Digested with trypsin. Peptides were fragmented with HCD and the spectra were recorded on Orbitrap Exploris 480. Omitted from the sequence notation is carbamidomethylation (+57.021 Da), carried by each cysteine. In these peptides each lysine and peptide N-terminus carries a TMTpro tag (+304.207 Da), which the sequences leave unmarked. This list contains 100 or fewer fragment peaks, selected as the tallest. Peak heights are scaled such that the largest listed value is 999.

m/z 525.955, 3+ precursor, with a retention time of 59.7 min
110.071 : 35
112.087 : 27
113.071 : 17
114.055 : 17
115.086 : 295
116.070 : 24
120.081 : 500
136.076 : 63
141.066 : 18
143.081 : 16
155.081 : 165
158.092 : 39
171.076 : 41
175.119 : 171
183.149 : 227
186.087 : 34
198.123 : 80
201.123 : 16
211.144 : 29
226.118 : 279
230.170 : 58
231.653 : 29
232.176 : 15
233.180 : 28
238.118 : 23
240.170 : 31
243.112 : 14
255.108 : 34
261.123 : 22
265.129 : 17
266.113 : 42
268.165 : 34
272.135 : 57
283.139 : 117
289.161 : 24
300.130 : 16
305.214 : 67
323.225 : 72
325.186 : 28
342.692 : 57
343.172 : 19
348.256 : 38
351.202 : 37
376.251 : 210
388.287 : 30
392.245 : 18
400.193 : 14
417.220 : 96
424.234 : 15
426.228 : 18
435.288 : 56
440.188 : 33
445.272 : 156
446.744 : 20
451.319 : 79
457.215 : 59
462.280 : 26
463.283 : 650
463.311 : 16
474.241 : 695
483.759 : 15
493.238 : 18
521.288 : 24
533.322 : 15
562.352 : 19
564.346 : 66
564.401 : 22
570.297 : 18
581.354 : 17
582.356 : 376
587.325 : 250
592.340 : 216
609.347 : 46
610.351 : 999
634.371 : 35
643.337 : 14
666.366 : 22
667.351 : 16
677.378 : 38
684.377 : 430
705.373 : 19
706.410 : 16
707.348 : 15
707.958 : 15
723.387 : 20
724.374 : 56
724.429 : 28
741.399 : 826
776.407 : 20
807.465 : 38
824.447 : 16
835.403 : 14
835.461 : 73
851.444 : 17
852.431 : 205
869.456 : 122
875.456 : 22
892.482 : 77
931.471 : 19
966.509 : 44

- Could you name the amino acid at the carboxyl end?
  R, arginine.

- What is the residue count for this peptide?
  It has 13 residues.

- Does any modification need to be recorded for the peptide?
  No, nothing to report.

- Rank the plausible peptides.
  ASFPQGPIGGANR
Confidence: high, 99%
Next best: none found

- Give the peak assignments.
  {"610.351": "b3", "741.399": "y8", "474.241": "y5", "463.283": "b2", "120.081": "imm. F", "684.377": "y7", "582.356": "a3", "226.118": "PQ internal", "587.325": "y6", "183.149": "PI-CO internal", "592.340": "b3-H2O", "376.251": "b1", "852.431": "y9-NH3", "175.119": "y1", "155.081": "GP internal", "445.272": "b2-H2O", "869.456": "y9", "283.139": "PQG internal", "417.220": "y4", "198.123": "PQ-CO internal", "892.482": "b6", "835.461": "b5", "305.214": "intact tag", "457.215": "y5-NH3", "272.135": "y2-NH3", "342.692": "y7 2+", "724.374": "y8-NH3", "435.288": "a2", "966.509": "y10", "158.092": "y1-NH3", "348.256": "a1", "807.465": "a5", "186.087": "QG internal", "268.165": "GPI internal", "211.144": "PI internal", "325.186": "GPIG internal", "112.087": "imm. R-NH3", "289.161": "y2", "875.456": "b6-NH3", "343.172": "y3-NH3", "570.297": "y6-NH3", "300.130": "GGAN internal", "667.351": "y7-NH3", "483.759": "y10 2+", "400.193": "y4-NH3"}

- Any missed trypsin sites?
  There are none.

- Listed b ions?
  b1, b2, b3, b5 and b6.